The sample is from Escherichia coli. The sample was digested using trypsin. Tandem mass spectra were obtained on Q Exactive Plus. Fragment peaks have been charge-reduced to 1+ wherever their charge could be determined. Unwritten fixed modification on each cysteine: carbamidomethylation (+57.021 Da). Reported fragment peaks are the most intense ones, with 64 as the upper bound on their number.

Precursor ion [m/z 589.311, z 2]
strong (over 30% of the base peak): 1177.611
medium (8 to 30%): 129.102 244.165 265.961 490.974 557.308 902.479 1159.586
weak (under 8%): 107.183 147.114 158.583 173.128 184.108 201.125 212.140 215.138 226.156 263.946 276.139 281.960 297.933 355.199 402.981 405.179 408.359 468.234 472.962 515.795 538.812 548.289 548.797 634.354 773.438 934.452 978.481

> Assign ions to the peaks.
[(147.11, "y1"), (244.17, "y2"), (773.44, "y7"), (902.48, "y8"), (515.80, "y9^2"), (276.14, "b2"), (405.18, "b3"), (934.45, "b8"), (129.10, "y1-H2O"), (226.16, "y2-H2O"), (355.20, "y3-H2O"), (212.14, "b2-CH4SO"), (557.31, "prec-CH4SO^2"), (1177.61, "prec")]

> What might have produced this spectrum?
M(+15.99)KETVTVEPK
Confidence in the match: 99%
Next best: none

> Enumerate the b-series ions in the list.
b2, b3 and b8.

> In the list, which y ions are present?
y1, y2, y7, y8 and y9.

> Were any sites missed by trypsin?
Yes; the enzyme missed 1, after K2.